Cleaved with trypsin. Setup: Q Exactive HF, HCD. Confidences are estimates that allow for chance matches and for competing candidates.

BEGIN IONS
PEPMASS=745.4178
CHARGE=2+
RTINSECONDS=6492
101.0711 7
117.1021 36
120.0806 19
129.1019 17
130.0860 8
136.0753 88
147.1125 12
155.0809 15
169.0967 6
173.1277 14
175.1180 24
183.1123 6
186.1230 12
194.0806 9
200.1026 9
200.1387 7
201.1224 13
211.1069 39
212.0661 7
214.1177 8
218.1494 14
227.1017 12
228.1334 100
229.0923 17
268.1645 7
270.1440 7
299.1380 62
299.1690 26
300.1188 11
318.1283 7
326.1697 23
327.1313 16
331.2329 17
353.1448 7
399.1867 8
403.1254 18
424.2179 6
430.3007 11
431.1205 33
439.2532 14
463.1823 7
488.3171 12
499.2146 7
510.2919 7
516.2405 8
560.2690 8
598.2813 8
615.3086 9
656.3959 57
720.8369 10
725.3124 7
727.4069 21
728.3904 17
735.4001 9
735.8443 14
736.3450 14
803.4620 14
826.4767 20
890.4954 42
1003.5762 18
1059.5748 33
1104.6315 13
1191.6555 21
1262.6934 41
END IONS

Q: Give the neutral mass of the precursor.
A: The m/z less the proton mass (1.00728), all multiplied by 2, is 1488.821 Da.

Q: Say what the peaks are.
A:
- imm(Q), 101.0711
- imm(F), 120.0806
- y1-H2O, 129.1019
- y1-NH3, 130.0860
- y1, 147.1125
- a2, 200.1387
- y2-NH3, 201.1224
- b2-NH3, 211.1069
- y2, 218.1494
- b2, 228.1334
- b3, 299.1690
- internal-PEV, 326.1697
- y3, 331.2329
- y4, 430.3007
- internal-PEVI, 439.2532
- internal-PEVIA, 510.2919
- y6, 656.3959
- y7, 803.4620
- y8, 890.4954
- y9, 1003.5762
- y10, 1104.6315
- y11, 1191.6555
- y12, 1262.6934

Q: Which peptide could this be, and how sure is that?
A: VQASTLSFPEVIAK [99%]